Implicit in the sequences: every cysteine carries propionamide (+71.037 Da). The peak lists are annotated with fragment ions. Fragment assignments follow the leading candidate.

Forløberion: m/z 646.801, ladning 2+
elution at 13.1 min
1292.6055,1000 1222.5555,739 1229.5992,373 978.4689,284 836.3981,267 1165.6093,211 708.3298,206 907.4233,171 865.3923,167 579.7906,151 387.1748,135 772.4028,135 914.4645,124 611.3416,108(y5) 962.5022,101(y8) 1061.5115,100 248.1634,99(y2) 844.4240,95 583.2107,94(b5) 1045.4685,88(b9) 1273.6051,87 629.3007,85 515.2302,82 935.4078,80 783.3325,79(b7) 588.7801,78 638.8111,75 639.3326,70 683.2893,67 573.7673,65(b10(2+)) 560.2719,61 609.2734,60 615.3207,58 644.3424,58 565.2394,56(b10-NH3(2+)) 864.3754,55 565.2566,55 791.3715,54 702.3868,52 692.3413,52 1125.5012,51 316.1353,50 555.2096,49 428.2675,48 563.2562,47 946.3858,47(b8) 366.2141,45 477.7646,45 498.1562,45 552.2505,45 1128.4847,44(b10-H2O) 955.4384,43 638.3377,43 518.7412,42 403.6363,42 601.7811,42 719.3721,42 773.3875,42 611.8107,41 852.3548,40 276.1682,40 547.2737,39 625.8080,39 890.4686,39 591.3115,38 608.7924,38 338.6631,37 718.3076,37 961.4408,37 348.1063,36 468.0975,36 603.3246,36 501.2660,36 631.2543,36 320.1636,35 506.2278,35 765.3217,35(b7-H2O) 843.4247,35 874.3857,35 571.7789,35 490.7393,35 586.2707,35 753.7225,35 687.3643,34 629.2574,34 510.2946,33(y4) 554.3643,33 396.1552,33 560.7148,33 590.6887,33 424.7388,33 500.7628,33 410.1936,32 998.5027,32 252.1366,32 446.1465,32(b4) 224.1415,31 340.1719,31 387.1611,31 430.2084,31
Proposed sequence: SNEDHVTYVTK
Est. probability: 0.90
Also possible: -
Chemical formula: C55H85N15O21
Share of listed intensity explained: 11%
Cleavages seen: 8 of 10
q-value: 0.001
Species: Homo sapiens
Neutral mass: 1291.587 Da
Likely interfering peptide: APM(+15.99)AAQGM(+15.99)VETR/2 at m/z 647.30, with 276.1682: y2, 316.1353: b3, 387.1748: b4, 586.2707: b6, 836.3981: y7, 978.4689: y9, 1222.5555: y11

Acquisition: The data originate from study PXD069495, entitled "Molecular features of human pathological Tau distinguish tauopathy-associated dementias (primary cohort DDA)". Derived from Homo sapiens. Sample details: material: cerebral cortex; clinical group: chronic traumatic encephalopathy; extract: sarkosyl-insoluble fraction. The peptides come from proteins digested with trypsin. The peptides were measured on timsTOF Pro.